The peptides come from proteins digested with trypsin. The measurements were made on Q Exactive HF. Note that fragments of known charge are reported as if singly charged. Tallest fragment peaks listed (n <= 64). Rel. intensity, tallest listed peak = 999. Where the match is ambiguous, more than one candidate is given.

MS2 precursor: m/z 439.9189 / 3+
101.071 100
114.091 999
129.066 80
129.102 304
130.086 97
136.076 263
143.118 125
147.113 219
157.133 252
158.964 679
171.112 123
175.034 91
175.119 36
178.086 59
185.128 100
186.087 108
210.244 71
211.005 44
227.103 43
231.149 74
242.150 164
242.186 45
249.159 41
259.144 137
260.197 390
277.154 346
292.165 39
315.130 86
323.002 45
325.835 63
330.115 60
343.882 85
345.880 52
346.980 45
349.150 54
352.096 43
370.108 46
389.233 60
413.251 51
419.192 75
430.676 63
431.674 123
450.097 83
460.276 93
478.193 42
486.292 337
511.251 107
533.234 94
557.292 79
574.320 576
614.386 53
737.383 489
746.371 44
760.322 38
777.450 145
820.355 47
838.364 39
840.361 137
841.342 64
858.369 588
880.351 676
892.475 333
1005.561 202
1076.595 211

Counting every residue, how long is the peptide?
Residue count: 12.

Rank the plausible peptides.
AGLAIDYKPEIK
Estimated confidence: secure, 99%
Close rivals: n/a

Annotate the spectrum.
- 101.071: a2
- 129.066: b2
- 129.102: y1-H2O
- 130.086: y1-NH3
- 136.076: Y immonium
- 147.113: y1
- 242.150: b3
- 242.186: y2-H2O
- 260.197: y2
- 486.292: y4
- 614.386: y5
- 777.450: y6
- 892.475: y7
- 1005.561: y8
- 1076.595: y9